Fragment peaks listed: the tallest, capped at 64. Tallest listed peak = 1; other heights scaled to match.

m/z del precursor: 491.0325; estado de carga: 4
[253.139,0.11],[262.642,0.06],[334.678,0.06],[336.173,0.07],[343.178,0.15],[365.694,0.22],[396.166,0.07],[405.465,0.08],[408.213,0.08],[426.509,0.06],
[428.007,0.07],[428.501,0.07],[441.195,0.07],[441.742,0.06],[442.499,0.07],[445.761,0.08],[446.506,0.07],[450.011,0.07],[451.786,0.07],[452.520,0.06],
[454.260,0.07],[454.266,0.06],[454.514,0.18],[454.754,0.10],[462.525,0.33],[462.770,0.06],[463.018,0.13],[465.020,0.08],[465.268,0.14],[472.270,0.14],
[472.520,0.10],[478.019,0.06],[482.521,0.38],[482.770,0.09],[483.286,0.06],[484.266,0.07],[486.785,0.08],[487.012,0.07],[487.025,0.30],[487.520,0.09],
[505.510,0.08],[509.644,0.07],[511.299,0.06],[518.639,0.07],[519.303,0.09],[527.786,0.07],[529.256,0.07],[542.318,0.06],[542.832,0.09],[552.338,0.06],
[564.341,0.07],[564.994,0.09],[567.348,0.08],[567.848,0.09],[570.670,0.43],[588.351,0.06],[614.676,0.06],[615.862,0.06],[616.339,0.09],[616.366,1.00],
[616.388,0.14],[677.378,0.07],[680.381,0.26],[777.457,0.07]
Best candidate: NHRPPQPLKGRTVRASF [highly likely, 90%]
Theoretical neutral mass: 1960.0867 Da | Precursor error: +7.2 ppm | Intensity explained: 37% | Cleavages seen: 8 of 16 | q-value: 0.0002 | Source protein: Carbonic anhydrase 1 (Ca1, P13634) | Location: 245-261 | Organism: Mus musculus | Observed mass: 1960.101 Da | Order not shown by the fragments: P5-Q6, K9-R11, T12-F17
Peak annotations:
y6: 680.381
y9^2+: 511.299
y10^2+: 567.848
y11^2+: 616.366
y14^2+: 777.457
y14^3+: 518.639
y15^3+: 570.670
y16^4+: 462.525
b3: 408.213
b4^2+: 253.139
b6^2+: 365.694
precursor-NH3^4+: 486.785

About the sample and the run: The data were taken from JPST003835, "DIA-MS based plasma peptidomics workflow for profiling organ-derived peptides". The sample comes from Mus musculus. Conditions of this sample: material: liver; extract: endogenous peptide extract. Protease: none. Acquisition was done on timsTOF HT.